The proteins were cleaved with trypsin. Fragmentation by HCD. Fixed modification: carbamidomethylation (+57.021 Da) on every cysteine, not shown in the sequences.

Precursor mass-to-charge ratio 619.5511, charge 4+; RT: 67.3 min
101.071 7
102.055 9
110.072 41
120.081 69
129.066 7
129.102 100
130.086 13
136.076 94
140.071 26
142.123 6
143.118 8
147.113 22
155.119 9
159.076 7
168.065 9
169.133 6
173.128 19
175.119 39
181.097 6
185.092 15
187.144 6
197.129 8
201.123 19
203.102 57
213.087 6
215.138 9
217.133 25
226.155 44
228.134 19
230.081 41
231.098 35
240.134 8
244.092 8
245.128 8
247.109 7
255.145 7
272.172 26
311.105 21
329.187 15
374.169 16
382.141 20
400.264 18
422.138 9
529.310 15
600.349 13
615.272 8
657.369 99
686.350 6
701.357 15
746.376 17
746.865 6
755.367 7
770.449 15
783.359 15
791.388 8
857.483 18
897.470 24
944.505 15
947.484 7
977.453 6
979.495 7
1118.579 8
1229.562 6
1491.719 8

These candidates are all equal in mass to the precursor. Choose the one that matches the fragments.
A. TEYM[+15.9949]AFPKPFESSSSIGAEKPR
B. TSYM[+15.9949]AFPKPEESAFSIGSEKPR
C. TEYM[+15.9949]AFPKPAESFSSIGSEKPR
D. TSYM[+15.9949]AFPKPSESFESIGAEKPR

A fits best. In terms of matched b and y ions, the counts are 14 for A, 4 for B, 7 for C and 9 for D.

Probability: 99%
Peak identities: 657.37 y6, 136.08 imm Y, 120.08 imm F, 203.10 a2, 226.16 internal PK, 175.12 y1, 231.10 b2, 272.17 y2, 217.13 internal FP-CO, 311.11 internal YM[+15.9949], 382.14 internal YM[+15.9949]A, 201.12 internal SI, 173.13 internal SI-CO, 857.48 y8, 400.26 y3, 746.38 y14^2, 374.17 internal PFE, 329.19 y6^2, 529.31 y4, 944.51 y9, 770.45 y7, 600.35 y5, 102.06 imm E, 1118.58 y11, 1491.72 y14, 245.13 internal FP, 129.07 internal GA, 101.07 internal GA-CO, 255.15 y2-NH3, 213.09 b2-H2O, 686.35 internal PKPFES